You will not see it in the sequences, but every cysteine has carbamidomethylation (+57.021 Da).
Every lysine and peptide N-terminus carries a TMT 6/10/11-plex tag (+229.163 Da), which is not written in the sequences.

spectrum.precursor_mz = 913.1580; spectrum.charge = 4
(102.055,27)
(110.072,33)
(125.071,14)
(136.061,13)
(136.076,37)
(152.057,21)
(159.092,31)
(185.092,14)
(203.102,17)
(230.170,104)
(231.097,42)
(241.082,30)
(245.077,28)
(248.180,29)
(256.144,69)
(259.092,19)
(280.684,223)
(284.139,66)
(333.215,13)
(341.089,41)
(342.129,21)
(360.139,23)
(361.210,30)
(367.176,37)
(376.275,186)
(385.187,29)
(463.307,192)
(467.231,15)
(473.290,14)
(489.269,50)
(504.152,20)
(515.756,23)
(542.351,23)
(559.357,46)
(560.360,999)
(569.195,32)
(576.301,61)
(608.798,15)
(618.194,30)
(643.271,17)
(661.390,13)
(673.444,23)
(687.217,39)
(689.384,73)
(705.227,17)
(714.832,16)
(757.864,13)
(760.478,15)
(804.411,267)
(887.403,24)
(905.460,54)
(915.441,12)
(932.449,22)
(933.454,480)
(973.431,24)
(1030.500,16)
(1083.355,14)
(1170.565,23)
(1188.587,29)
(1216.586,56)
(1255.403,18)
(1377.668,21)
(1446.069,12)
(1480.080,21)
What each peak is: 376.28 = y1 | 463.31 = y2 | 560.36 = y3 | 280.68 = y3++ | 673.44 = y4 | 760.48 = y5 | 1377.67 = y9 | 757.86 = y10++ | 887.40 = y13++ | 973.43 = y15++ | 361.21 = b1 | 489.27 = b2 | 576.30 = b3 | 689.38 = b4 | 804.41 = b5 | 933.45 = b6 | 1030.50 = b7 | 1216.59 = b8 | 542.35 = y3-H2O | 915.44 = b6-H2O | 1480.08 = b23-H2O++ | 333.22 = a1 | 661.39 = a4 | 905.46 = a6 | 1188.59 = a8 | 185.09 = int PS | 203.10 = int TE-CO | 231.10 = int TE | 241.08 = int EE-H2O | 245.08 = int DE | 256.14 = int PW-CO | 259.09 = int EE | 284.14 = int PW | 341.09 = int PY(ph) | 342.13 = int DEP | 360.14 = int TEE | 367.18 = int PWT-H2O | 385.19 = int PWT | 504.15 = int PY(ph)Y | 618.19 = int PY(ph)YN | 643.27 = int PWTEE | 705.23 = int PY(ph)YNS | 102.06 = immonium E | 110.07 = immonium H | 136.08 = immonium Y | 159.09 = immonium W | 230.17 = whole tag
Ranking:
* MQSLDEPWTEEEGDGSDHPY(ph)YNSIPSK	0.50
* MQSLDEPWTEEEGDGSDHPYY(ph)NSIPSK	0.50
The site of the modification is ambiguous.
Organism: Homo sapiens

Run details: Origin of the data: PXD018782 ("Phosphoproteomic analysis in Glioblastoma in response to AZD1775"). The sample originates from Homo sapiens. Sample conditions: strain: patient-derived xenograft line GBM84; material: glioblastoma xenograft tumour tissue; health: glioblastoma; method: TMT6plex labelling. The digest was prepared with trypsin. The technique used to fragment the peptides was HCD.